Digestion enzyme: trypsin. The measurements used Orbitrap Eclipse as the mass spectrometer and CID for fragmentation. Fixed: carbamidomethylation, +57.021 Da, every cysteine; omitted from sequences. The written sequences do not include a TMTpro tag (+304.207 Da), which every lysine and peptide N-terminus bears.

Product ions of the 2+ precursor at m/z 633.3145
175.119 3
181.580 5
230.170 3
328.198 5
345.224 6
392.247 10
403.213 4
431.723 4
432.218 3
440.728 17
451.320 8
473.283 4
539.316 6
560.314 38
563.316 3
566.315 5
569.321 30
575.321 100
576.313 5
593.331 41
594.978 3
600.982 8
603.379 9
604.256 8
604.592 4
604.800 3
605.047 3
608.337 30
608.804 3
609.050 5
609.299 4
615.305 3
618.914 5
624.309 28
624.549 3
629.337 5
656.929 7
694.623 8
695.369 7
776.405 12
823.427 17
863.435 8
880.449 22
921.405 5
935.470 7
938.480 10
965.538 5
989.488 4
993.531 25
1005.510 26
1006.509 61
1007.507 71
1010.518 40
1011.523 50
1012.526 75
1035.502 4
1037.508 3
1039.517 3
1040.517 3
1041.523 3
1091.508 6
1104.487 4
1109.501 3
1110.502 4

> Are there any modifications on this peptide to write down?
Yes, phosphorylation on S3.

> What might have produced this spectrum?
SFS[+79.9663]SQGIR, probability 0.98

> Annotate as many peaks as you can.
175.119 = y1; 328.198 = y3-NH3; 345.224 = y3; 392.247 = b1; 473.283 = y4; 539.316 = b2; 560.314 = y5; 608.337 = b3-H3PO4; 624.309 = precursor-H2O^2; 629.337 = y6-H3PO4; 695.369 = b4-H3PO4; 776.405 = y7-H3PO4; 823.427 = b5-H3PO4; 880.449 = b6-H3PO4; 921.405 = b5; 993.531 = b7-H3PO4; 1091.508 = b7

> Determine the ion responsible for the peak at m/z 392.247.
The peak at m/z 392.247 comes from b1, that is, the first residue (S), charge 1+.

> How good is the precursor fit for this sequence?
The computed m/z is 633.3142; the error is therefore +0.5 ppm.

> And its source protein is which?
EMP1-trafficking protein (PF3D7_0730900, Q8IBF2), residues 1195 to 1202.

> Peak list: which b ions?
b1, b2, b5 and b7.